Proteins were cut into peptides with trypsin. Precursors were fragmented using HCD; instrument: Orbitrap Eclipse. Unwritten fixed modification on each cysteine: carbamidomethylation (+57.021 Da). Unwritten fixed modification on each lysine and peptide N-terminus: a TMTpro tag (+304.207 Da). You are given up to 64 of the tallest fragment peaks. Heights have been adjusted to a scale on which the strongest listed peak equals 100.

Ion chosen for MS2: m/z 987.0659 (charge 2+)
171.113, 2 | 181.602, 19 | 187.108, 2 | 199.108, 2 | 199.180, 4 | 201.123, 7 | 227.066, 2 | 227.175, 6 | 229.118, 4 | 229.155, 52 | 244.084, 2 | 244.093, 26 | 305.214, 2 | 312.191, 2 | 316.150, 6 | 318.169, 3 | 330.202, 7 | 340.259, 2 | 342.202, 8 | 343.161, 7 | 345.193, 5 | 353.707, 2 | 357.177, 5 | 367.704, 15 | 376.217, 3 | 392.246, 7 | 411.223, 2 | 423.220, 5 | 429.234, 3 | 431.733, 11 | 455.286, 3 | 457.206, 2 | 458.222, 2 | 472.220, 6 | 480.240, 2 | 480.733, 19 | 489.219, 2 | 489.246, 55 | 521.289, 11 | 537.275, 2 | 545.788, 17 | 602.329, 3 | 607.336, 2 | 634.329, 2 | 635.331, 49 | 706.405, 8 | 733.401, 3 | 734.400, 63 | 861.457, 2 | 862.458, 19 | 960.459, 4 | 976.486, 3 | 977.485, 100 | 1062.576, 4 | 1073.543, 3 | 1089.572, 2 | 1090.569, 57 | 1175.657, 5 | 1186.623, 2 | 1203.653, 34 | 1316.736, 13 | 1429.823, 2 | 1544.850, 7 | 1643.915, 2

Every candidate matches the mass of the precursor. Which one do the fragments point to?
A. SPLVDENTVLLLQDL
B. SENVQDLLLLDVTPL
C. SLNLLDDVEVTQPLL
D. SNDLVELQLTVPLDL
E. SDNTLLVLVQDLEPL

B = SENVQDLLLLDVTPL. Matched fragment ions of the b and y series: 1 for A, 14 for B, 1 for C, 4 for D and 2 for E.

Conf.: confident, 99%
Peak identities:
| m/z | ion |
|---|---|
| 977.485 | b6 |
| 734.400 | b4 |
| 1090.569 | b7 |
| 229.155 | y2 |
| 635.331 | b3 |
| 1203.653 | b8 |
| 244.093 | EN internal |
| 862.458 | b5 |
| 1316.736 | b9 |
| 521.289 | b2 |
| 342.202 | DLL internal |
| 706.405 | a4 |
| 330.202 | y3 |
| 392.246 | b1 |
| 343.161 | ENV internal |
| 1544.850 | b11 |
| 201.123 | VT internal |
| 227.175 | LL internal |
| 316.150 | DVT internal |
| 357.177 | QDL internal |
| 1175.657 | a8 |
| 199.180 | LL-CO internal |
| 1062.576 | a7 |
| 229.118 | DL internal |
| 960.459 | b6-NH3 |
| 455.286 | DLLL internal |
| 429.234 | LDVT internal |
| 1073.543 | b7-NH3 |
| 171.113 | TP-CO internal |
| 457.206 | NVQD internal |
| 607.336 | a3 |
| 199.108 | TP internal |
| 312.191 | y3-H2O |
| 340.259 | LLL internal |
| 1429.823 | b10 |
| 1643.915 | b12 |
| 305.214 | cleaved tag |
| 1186.623 | b8-NH3 |